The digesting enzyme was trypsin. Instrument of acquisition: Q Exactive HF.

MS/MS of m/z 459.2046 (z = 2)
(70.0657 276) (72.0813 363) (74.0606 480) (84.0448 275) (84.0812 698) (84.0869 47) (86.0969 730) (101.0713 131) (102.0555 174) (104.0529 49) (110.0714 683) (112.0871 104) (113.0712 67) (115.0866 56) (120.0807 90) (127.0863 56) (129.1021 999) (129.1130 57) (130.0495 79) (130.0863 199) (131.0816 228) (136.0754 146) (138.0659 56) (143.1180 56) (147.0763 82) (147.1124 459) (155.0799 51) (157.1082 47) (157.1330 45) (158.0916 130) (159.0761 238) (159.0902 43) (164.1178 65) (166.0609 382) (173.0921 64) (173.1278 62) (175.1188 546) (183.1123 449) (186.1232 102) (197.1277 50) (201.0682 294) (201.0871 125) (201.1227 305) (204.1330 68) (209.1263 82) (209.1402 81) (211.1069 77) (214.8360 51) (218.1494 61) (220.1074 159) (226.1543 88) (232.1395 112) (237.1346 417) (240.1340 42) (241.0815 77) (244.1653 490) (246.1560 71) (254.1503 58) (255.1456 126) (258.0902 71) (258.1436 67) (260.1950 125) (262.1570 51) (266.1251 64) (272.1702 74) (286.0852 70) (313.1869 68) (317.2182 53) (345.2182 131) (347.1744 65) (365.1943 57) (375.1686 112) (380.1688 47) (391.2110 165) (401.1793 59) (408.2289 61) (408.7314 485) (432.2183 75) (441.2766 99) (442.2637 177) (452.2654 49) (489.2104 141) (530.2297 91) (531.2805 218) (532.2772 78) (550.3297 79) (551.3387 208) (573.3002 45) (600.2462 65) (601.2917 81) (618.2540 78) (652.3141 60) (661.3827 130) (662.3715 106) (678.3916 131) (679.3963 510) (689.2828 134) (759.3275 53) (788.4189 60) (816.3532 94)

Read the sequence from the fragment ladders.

For precursor m/z 459.2046 and charge 2+: neutral mass 916.395 Da.

y ions: C-terminus first, starting mass water plus a proton (19.018):
y1 147.1124: +128.0946 = K
y2 244.1653: +97.0529 = P
y? 531.2805: +287.1152 = a gap that may be T + W (this step gives no order)
y? 759.3275: +228.0470 = C(+125.05)
y? 816.3532: +57.0257 = G
From the final y ion to the full peptide (MH+): 101.05 = T

Result: TGC(nem)<gap 287.1152>PK, incomplete where a mass is shown.

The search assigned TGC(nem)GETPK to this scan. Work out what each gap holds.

287.1152: GET, 287.112 by calculation
Whole peptide: calculated 916.396 Da, measured 916.395.

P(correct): 99%
Fragment ions: y1 147.1124; y2 244.1653; y5 531.2805; y6 759.3275; y6++ 380.1688; y7 816.3532; b2 159.0761; y1-H2O 129.1021; y1-NH3 130.0863; y2-H2O 226.1543; a1 74.0606; a2 131.0816; P immonium 70.0657; E-H2O immonium 84.0448; K-NH3 immonium 84.0812; E immonium 102.0555